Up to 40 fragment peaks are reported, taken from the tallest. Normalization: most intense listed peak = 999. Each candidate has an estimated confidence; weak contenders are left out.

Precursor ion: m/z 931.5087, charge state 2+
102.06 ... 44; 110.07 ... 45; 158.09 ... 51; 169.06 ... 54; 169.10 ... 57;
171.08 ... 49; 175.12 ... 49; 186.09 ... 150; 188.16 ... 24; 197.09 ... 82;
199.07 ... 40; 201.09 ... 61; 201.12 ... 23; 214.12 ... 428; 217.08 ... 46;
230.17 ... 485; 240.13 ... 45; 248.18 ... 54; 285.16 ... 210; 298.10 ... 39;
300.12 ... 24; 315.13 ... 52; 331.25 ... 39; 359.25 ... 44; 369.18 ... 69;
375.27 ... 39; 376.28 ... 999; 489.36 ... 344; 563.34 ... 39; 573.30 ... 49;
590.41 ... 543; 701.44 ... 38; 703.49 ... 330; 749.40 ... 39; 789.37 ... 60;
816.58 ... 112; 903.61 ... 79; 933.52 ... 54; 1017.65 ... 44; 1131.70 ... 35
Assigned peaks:
y1: 376.28
y2: 489.36
y3: 590.41
y4: 703.49
y5: 816.58
y6: 903.61
y7: 1017.65
y8: 1131.70
b2: 214.12
b3: 285.16
y1-NH3: 359.25
b2-NH3: 197.09
internal-NA-CO: 158.09
internal-NA: 186.09
internal-ES-H2O: 199.07
internal-AE: 201.09
internal-SL: 201.12
internal-ES: 217.08
internal-NAE: 315.13
imm. E: 102.06
cleaved tag: 230.17
Putative peptide: VNAESTENNSLLTIK[TMT6plex] (prob. 99%)
Monoisotopic mass: 1860.9996 Da | Precursor error: +1.8 ppm | Species: Mus musculus | Precursor neutral mass: 1861.003 Da

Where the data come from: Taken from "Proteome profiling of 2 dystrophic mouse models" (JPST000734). The sample was taken from Mus musculus. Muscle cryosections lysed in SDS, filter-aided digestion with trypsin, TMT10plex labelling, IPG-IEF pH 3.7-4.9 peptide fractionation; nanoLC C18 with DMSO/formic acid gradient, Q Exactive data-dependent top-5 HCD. The sample: strain: C57BL/6 background; material: tibialis anterior muscle; health: mixed: healthy and Duchenne muscular dystrophy models; time: 16 weeks of age; multiplexed genotypes: wild type, mdx, mdx52 (3 mice each); fraction: IEF fraction 49. The protease used was trypsin. These are HCD spectra acquired on Q Exactive.